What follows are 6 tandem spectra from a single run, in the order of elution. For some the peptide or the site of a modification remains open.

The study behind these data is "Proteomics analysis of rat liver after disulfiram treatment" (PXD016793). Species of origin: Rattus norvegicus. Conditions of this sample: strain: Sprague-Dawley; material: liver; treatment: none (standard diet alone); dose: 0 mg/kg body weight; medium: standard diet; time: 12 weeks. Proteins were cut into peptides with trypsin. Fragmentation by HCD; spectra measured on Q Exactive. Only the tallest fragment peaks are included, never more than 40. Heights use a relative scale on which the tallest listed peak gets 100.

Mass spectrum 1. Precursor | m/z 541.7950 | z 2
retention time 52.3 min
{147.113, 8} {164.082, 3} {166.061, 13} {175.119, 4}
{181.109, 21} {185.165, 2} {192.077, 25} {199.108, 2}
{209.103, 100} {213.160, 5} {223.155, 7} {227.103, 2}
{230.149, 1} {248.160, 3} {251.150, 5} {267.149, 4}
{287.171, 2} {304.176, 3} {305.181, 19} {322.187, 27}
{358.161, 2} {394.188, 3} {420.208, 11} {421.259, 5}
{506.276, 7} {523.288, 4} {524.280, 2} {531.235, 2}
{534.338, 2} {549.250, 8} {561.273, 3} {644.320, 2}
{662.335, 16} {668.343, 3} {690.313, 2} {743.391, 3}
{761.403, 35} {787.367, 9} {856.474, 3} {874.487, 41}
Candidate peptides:
  AHIVLEDGTK | almost certain, 99%
Peak identities:
209.103  b2
874.487  y8
761.403  y7
322.187  b3
181.109  a2
305.181  y3
662.335  y6
420.208  y4
549.250  y5
147.113  y1
223.155  int(HI-28)
506.276  y9^2+
251.150  int(HI)
421.259  b4
213.160  int(IV)
248.160  y2
856.474  y8-18
743.391  y7-18
304.176  b3-18
534.338  b5
185.165  int(IV-28)
358.161  int(LED)
287.171  y3-18
531.235  y5-18
644.320  y6-18
230.149  y2-18

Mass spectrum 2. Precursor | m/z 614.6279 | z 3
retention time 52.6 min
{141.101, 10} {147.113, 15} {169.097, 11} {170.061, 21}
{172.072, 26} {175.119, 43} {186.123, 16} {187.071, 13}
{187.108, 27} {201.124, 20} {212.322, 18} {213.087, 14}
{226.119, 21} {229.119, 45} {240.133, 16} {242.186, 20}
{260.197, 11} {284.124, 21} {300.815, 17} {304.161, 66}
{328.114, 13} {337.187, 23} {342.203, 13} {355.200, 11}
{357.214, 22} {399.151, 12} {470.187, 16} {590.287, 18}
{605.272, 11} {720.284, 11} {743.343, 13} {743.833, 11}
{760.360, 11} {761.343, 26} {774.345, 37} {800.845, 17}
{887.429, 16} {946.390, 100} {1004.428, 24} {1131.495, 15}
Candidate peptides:
  IKDPDAAK(cam)PEDWDER | more likely than not, 70%
Peak identities:
946.390  y7
304.161  y2
175.119  y1
761.343  b13-17^2+
357.214  b3
284.124  int(PDA)
242.186  b2
800.845  y13^2+
1131.495  y8
743.343  y12^2+
328.114  int(DPD)
399.151  int(DPDA)
720.284  y5
605.272  y4

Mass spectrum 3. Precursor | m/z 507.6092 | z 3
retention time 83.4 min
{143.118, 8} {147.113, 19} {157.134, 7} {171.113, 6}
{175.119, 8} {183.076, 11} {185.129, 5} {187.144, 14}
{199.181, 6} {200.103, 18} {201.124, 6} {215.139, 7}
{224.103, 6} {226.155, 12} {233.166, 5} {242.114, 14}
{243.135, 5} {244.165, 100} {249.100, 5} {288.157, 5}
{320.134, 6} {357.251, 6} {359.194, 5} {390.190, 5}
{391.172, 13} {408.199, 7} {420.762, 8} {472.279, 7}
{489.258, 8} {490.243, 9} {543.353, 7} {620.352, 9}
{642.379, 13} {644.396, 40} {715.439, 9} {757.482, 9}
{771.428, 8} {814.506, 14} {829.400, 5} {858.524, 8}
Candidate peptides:
  QHAAVLEEGILDPK at M+1 | almost certain, 99%
Peak identities:
244.165  y2
147.113  y1
642.379  y6
391.172  b4-17
226.155  y2-18
620.352  b6
490.243  b5-17
489.258  b5-18
771.428  y7
143.118  int(AV-28)
408.199  b4
215.139  int(LE-28)
472.279  y4
171.113  int(AV)
320.134  b3-17
243.135  int(LE)
249.100  b2-17
390.190  b4-18
359.194  y3

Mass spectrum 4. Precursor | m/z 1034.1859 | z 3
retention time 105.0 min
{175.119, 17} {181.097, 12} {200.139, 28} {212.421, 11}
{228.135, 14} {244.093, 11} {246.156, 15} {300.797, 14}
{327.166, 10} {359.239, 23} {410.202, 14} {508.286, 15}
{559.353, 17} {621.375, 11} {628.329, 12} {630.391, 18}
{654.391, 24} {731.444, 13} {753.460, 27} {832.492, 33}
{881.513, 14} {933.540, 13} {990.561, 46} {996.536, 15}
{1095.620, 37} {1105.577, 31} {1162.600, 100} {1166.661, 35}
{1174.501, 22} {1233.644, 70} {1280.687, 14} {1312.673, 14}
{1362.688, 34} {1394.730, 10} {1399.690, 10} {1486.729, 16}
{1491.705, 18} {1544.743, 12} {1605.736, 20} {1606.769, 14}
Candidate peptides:
  NIGAK(cam)LVQDVANNTNEEAGDGTTTATVLAR | more likely than not, 70%
Peak identities:
1162.600  y12
1233.644  y13
990.561  y10
1095.620  b10
1166.661  b11
1362.688  y14
832.492  y8
1105.577  y11
200.139  a2
753.460  b7
654.391  b6
359.239  y3
1491.705  y15
630.391  y6
175.119  y1
559.353  y5
996.536  b9
246.156  y2
1280.687  b12
228.135  b2
881.513  b8
731.444  y7
933.540  y9
244.093  int(QD)
1399.690  y27-18^2+
1394.730  b13

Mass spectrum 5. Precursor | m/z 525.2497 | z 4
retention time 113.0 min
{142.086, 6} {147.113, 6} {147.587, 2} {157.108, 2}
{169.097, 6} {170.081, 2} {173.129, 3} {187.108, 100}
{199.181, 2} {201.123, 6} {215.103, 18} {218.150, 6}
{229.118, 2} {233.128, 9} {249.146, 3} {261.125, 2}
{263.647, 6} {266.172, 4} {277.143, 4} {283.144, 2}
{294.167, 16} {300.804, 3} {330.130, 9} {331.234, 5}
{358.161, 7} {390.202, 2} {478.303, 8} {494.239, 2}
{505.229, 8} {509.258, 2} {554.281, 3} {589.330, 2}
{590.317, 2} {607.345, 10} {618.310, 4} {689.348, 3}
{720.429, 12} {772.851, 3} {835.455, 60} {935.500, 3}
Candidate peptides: none found

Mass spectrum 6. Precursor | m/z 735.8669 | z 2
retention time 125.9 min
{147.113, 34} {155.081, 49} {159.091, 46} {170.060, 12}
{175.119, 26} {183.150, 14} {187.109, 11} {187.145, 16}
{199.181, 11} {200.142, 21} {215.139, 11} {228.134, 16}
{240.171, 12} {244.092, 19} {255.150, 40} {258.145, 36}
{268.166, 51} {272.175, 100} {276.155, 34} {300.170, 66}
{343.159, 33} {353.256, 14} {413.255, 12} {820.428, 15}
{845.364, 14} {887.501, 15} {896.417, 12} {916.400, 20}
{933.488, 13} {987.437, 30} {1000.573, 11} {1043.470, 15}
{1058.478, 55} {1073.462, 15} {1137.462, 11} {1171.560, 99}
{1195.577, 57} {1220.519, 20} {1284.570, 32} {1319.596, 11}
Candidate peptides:
  WLLAAAGVEFDEK with a sodium ion in place of a proton (+21.982 Da) (unlocalised) | highly likely, 90%
Peak identities:
272.175  a2
1171.560  y11
300.170  b2
1195.577  b11
1058.478  y10
159.091  immonium W
258.145  y2-18
147.113  y1
276.155  y2
987.437  y9
916.400  y8
228.134  int(AGV)
845.364  y7
933.488  b9
413.255  b3